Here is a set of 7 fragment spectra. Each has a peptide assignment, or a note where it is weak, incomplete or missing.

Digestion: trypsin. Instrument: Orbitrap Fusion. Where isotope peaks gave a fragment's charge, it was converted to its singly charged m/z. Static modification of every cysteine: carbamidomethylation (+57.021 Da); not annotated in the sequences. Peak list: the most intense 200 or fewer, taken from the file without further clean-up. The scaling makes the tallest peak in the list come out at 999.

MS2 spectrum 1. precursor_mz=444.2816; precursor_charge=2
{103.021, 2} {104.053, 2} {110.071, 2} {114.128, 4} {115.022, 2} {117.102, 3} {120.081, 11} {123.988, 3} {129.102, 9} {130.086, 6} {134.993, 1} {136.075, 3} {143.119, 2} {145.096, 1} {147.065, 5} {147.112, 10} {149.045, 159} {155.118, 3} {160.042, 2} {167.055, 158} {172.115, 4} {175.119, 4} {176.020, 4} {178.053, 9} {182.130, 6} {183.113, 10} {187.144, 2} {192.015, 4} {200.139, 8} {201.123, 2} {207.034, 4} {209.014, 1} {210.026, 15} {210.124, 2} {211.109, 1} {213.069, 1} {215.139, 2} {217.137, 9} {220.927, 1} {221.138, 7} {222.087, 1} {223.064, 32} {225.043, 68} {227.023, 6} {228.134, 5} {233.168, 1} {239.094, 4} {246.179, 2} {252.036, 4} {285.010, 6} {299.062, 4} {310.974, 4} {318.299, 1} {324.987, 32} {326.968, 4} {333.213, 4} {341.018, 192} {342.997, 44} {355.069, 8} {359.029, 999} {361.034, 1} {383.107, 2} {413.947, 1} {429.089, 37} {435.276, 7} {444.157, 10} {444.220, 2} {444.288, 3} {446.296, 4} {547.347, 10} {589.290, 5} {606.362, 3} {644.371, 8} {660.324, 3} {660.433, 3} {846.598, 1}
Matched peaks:
y1-H2O	129.102
y1-NH3	130.086
y1	147.112
a2	200.139
b2-H2O	210.124
b2-NH3	211.109
y4-NH3++	215.139
b2	228.134
y2	246.179
y3	333.213
precursor-H2O++	435.276
y4	446.296
y5	547.347
y6	660.433
Suggested sequence: QVLTLSVK
Confidence: 0.65
Alternatives: none of these 0.35

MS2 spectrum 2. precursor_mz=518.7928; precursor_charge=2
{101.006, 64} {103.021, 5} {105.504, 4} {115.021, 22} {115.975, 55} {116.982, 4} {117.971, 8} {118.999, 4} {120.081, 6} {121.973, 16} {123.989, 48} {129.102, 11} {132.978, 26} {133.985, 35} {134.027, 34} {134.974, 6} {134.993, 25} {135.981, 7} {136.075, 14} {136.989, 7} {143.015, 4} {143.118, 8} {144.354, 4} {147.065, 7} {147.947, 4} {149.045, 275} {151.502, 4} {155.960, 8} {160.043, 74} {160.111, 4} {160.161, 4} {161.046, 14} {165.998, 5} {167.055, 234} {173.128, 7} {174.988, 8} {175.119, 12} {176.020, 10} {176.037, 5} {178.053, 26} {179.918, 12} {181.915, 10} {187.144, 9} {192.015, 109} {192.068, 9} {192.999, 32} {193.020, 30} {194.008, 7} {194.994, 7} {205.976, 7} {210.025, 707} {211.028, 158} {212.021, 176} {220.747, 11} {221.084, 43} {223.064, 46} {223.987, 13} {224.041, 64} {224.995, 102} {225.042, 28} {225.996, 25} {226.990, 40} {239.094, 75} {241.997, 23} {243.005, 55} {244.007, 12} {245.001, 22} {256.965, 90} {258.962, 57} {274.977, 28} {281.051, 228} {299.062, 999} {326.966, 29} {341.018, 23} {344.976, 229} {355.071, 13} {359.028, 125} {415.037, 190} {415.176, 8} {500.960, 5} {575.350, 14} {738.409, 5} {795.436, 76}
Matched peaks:
Imm-Y	136.075
y1	175.119
y5	575.350
y6	738.409
y7	795.436
Suggested sequence: AGIGYSLSLR
Confidence: 0.55
Alternatives: none of these 0.45

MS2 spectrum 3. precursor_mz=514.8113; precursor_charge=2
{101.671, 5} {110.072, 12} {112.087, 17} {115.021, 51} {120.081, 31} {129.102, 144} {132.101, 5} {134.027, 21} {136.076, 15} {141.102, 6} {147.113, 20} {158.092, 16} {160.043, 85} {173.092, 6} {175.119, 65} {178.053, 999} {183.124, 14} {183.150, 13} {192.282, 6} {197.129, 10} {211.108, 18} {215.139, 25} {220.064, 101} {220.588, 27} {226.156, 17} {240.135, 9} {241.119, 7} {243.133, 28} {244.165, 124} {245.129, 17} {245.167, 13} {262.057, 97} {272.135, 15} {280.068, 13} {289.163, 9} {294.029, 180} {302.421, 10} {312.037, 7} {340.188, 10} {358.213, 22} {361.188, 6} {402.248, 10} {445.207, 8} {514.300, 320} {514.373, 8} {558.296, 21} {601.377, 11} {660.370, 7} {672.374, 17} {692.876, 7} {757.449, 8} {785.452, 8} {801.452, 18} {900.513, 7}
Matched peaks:
Imm-F	120.081
y1-H2O	129.102
y1	147.113
y2-H2O	226.156
y2	244.165
y2 M+1	245.167
b3-NH3	340.188
y5	601.377
b6	672.374
b7	785.452
y7	801.452
y8	900.513
Suggested sequence: KVEAPFIPK
Confidence: 0.90
Calculated monoisotopic mass: 1027.6066 Da; Explained intensity: 15%; Backbone bonds with an ion: 6 of 8

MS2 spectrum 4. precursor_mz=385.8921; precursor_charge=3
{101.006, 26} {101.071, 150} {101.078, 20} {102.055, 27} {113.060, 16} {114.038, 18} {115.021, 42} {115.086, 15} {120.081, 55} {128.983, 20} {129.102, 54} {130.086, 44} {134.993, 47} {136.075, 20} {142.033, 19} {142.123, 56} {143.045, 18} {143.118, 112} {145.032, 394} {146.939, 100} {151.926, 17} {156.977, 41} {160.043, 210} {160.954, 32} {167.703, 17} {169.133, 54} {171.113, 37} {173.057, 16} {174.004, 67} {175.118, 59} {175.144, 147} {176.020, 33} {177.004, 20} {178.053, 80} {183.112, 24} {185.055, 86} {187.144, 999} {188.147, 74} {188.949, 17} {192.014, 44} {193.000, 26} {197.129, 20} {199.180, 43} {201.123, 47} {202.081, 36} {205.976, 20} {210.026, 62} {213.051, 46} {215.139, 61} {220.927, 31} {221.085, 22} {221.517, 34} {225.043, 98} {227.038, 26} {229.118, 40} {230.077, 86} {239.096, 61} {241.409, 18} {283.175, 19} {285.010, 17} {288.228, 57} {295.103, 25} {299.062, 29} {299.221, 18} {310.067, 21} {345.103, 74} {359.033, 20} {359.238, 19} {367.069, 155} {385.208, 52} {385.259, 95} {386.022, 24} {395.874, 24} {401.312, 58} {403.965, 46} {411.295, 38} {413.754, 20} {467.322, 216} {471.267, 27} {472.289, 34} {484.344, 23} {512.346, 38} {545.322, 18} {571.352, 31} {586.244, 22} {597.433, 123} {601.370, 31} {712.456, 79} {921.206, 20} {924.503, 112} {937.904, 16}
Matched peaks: no ion series assigned
Suggested sequence: no confident match

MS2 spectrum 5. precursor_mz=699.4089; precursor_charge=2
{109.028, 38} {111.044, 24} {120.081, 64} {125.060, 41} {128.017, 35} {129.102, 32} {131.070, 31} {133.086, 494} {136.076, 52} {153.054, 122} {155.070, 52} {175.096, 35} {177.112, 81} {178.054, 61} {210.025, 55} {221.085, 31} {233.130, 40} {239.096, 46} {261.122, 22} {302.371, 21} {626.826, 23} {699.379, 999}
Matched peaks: no ion series assigned
Suggested sequence: unassigned

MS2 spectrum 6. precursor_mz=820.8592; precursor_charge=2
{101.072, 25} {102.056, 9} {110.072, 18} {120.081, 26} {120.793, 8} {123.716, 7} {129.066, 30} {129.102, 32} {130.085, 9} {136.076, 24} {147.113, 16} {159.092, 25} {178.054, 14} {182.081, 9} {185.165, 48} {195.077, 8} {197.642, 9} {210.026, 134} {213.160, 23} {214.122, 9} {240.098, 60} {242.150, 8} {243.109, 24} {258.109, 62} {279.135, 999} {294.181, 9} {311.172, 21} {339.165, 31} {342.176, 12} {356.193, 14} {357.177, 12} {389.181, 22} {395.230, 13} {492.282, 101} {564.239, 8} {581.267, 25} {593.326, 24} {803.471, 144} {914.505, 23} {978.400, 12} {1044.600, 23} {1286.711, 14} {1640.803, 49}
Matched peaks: no ion series assigned
Suggested sequence: unidentified

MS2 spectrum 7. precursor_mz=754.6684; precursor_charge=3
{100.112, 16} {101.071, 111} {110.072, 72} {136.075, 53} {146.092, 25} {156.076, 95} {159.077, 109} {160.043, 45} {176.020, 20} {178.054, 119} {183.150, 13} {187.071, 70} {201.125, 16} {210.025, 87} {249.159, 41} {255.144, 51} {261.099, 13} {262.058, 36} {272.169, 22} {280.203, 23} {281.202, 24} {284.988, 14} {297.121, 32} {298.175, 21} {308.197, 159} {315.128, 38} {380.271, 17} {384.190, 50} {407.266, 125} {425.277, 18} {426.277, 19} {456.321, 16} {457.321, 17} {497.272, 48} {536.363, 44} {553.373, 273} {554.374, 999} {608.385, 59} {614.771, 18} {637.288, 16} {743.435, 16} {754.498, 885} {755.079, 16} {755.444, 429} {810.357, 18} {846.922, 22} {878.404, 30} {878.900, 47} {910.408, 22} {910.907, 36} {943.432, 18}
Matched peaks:
Imm-Q	101.071
Imm-H	110.072
y1	156.076
a2	159.077
b2	187.071
b3-H2O	297.121
b3	315.128
b11++	637.288
y15-CH4SO++	878.404
y15-CH4SO++ M+1	878.900
y15++	910.408
y15++ M+1	910.907
Suggested sequence: DAQQGVM[+15.9949]ELREEGM[+15.9949]RDTQH
Confidence: 0.40
Alternatives: none of these 0.60